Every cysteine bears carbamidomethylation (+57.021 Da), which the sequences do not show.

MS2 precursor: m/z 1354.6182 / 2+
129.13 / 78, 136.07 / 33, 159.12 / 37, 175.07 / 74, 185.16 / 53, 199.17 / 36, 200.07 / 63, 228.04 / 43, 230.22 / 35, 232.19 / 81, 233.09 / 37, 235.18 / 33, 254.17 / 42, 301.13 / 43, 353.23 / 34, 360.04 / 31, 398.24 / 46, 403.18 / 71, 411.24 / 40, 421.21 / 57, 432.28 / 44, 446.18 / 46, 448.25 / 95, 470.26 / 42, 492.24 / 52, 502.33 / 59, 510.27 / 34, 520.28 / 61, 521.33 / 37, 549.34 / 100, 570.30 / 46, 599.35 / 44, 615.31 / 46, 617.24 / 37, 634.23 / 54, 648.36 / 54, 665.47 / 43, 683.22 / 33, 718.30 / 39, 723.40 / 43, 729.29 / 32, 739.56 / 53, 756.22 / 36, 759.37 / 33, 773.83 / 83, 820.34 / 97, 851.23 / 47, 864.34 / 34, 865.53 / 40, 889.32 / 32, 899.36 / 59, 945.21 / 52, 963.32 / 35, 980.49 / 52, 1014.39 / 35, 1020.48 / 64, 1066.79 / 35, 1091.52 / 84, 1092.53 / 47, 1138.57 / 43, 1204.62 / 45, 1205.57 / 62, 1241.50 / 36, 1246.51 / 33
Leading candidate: ADSM[Oxidation]VNWCPGLGTVLANEEVTSEGR
Chance of being right: 0.99
Close rivals: -
Elemental formula: C112H178N32O42S2; Calculated monoisotopic mass: 2707.2218 Da; Bonds covered: 13 of 24; From protein: Leucine--tRNA ligase (leuS, A0R7H5); Location: 229-253; Taxon: Mycolicibacterium smegmatis; Precursor neutral mass: 2707.222 Da
Peaks accounted for:
m/z 175.07: y1
m/z 232.19: y2
m/z 403.18: b4-H2O
m/z 421.21: b4
m/z 448.25: y4
m/z 520.28: b5
m/z 549.34: y5
m/z 617.24: b6-NH3
m/z 634.23: b6
m/z 648.36: y6
m/z 820.34: b7
m/z 945.21: y18++
m/z 963.32: b8-NH3
m/z 980.49: b8
m/z 1020.48: y9
m/z 1091.52: y10
m/z 1092.53: y10 M+1
m/z 1204.62: y11

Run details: This sample is of Mycolicibacterium smegmatis origin. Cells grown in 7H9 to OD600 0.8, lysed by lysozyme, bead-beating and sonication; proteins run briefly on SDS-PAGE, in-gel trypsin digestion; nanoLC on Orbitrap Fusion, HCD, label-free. Sample conditions: material: whole cells; medium: Middlebrook 7H9; time: mid-exponential phase (OD600 0.8); genotype: nagA deletion mutant. The digest was prepared with trypsin. Note that the instrument was Orbitrap Fusion. Low-resolution MS/MS; allow 0.5 m/z on fragment masses.